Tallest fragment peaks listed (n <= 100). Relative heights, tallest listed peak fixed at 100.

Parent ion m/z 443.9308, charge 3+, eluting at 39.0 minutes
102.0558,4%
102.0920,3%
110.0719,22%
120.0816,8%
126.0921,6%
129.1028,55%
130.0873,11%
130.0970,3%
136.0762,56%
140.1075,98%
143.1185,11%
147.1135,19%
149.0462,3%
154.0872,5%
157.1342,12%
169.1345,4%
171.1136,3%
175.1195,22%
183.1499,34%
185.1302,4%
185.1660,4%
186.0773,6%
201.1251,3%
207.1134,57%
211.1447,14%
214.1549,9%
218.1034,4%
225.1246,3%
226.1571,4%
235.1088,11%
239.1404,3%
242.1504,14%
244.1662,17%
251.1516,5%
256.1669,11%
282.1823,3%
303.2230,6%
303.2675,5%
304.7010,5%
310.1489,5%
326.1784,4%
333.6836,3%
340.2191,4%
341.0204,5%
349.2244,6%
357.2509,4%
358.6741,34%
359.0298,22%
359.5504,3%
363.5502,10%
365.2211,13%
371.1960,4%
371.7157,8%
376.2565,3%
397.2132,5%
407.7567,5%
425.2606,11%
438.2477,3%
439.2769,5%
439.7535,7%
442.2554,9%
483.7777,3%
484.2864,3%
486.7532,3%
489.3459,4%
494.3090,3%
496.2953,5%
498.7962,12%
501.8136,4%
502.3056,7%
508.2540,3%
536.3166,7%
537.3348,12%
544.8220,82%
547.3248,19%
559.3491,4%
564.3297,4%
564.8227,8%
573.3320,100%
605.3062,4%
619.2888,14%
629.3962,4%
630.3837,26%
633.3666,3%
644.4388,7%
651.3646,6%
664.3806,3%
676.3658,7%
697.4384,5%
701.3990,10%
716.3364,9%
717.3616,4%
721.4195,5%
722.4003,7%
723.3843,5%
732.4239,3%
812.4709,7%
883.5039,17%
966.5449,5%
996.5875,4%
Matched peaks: 175.1195 -> y1; 425.2606 -> y3; 651.3646 -> y5; 326.1784 -> y5^2+; 722.4003 -> y6; 439.7535 -> y7^2+; 496.2953 -> y8^2+; 544.8220 -> y9^2+; 363.5502 -> y9^3+; 573.3320 -> y10^2+; 242.1504 -> b2; 304.7010 -> b5^2+; 340.2191 -> b6^2+; 536.3166 -> y9-17^2+; 564.3297 -> y10-18^2+; 564.8227 -> y10-17^2+; 225.1246 -> b2-17; 157.1342 -> a1; 214.1549 -> a2; 438.2477 -> precursor-17^3+; 664.3806 -> int PIRAPE; 102.0558 -> imm E; 110.0719 -> imm H
Leading candidate: K(prop)GPIRAPEHLR [very likely]
Elemental formula: C59H100N20O15
Calculated mass: 1328.7677 Da
Mass error: +2.2 ppm
Bond coverage: 8 of 10
Source protein: E3 ubiquitin-protein ligase RNF113A (RNF113A, O15541)
Order not fixed by the main ion series: P7-E8, H9-L10

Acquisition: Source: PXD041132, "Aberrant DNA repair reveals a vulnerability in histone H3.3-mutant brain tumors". The sample derives from Homo sapiens. Sample conditions: strain: U2OS; material: cells (histone gel bands from total extract). Digestion protease: trypsin. Instrument: Q Exactive HF, HCD.